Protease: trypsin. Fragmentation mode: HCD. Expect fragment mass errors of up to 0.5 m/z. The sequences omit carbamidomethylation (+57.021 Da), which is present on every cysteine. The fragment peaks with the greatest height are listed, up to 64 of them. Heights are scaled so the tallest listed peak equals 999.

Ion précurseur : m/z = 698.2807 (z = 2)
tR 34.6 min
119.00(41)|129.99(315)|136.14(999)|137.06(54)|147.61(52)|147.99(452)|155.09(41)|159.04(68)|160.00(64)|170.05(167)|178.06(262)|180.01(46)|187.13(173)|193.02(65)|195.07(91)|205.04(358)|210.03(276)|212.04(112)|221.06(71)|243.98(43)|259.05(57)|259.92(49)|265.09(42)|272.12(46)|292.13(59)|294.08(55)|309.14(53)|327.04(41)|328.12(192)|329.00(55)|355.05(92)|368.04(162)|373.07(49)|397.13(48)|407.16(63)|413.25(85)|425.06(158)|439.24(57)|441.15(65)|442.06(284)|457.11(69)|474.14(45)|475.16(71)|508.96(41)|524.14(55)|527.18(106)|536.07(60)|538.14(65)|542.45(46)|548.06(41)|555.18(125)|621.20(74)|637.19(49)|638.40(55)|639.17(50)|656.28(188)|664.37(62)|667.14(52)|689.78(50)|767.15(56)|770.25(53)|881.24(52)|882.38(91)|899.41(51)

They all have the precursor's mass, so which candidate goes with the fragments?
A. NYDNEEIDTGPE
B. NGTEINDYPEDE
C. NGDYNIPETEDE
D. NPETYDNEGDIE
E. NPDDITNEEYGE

NPDDITNEEYGE, candidate E. In terms of matched b and y ions, the counts are 1 for A, 3 for B, 1 for C, 3 for D and 10 for E.

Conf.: 99%
Interpreted peaks: 136.14 is Imm-Y, 147.99 is y1, 205.04 is y2, 129.99 is y1-18, 442.06 is b4, 656.28 is b6, 368.04 is y3, 425.06 is b4-17, 555.18 is b5, 212.04 is b2, 527.18 is a5, 882.38 is b8-17, 195.07 is b2-17, 538.14 is b5-17, 770.25 is b7, 309.14 is b3-18, 881.24 is b8-18, 899.41 is b8, 327.04 is b3